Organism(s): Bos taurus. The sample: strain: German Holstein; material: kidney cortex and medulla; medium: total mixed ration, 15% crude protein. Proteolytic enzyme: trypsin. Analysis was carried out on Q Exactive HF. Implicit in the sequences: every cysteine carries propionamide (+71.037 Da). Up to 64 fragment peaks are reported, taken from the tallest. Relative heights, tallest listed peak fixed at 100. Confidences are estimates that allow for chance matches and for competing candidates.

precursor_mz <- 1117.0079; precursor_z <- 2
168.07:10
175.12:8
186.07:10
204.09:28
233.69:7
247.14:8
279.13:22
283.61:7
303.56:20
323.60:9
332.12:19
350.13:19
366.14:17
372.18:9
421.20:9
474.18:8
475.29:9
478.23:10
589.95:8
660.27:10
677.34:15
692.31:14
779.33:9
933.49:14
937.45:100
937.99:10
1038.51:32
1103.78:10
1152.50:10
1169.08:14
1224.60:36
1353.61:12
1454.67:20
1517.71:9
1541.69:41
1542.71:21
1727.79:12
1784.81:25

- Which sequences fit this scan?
  1. N[+0.9840]SFVGWSTEWTPYSDQSIK (0.95)

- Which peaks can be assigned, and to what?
  int(FV) 247.14 | b3-H2O 332.12 | b3 350.13 | y4 475.29 | y6 677.34 | b6 692.31 | b7 779.33 | y8 937.45 | y9 1038.51 | y10 1224.60 | y11 1353.61 | y12 1454.67 | y13 1541.69 | y14 1727.79 | y15 1784.81

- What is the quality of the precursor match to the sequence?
  The theoretical m/z is 1117.0078, which gives an error of +0.1 ppm.

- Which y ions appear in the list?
  y4, y6, y8, y9, y10, y11, y12, y13, y14 and y15.

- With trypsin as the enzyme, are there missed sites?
  Count: 0.